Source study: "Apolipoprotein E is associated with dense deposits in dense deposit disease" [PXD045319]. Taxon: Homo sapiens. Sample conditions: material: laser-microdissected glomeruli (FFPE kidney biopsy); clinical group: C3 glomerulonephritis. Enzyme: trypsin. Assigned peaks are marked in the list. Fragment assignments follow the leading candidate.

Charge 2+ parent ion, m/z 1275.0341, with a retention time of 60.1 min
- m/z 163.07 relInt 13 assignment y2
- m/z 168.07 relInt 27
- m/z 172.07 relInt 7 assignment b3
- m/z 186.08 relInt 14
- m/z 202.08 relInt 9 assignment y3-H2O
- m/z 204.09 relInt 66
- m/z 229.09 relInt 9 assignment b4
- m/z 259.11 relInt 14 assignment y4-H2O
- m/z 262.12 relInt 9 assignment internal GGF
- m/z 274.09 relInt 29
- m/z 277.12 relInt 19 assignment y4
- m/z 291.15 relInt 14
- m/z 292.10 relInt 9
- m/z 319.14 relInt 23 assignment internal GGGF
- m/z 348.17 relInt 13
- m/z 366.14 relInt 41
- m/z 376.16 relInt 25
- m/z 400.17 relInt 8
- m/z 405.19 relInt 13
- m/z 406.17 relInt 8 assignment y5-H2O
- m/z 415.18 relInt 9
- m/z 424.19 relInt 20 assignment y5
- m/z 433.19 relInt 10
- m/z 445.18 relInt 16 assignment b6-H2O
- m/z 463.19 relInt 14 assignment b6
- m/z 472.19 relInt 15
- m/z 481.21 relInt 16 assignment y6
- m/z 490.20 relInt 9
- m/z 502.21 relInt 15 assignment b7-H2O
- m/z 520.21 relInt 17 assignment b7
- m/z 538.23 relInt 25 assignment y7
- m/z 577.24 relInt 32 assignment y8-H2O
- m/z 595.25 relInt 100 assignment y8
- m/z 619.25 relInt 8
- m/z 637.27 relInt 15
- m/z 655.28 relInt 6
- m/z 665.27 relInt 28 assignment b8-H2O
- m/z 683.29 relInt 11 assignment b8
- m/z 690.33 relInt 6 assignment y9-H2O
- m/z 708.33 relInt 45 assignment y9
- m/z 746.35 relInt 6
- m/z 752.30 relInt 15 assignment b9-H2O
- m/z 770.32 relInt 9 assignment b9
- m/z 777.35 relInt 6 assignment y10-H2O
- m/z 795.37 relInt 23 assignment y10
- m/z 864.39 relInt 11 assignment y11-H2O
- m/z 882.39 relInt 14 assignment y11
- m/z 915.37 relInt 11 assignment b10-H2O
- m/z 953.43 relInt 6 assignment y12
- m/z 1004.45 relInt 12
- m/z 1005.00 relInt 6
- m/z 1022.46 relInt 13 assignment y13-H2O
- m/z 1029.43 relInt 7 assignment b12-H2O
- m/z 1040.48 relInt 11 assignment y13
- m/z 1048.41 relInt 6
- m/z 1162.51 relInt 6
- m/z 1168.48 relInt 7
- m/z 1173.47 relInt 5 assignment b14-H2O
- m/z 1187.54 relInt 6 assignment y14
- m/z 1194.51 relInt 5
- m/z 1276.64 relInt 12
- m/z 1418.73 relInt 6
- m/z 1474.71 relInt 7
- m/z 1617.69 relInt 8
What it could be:
1) GGGGSFGYSYGGGSGGGFSASSLGGGFGGGS: firm, 99%
Modifications: none; Formula: C109H149N31O41; Calculated mass: 2548.0527 Da; Precursor error: +0.4 ppm; Explained intensity: 59%; Backbone bonds with an ion: 18 of 30; Protein match: Keratin, type I cytoskeletal 9 (KRT9, P35527); Location: 64-94; Organism: Homo sapiens; Neutral mass: 2548.054 Da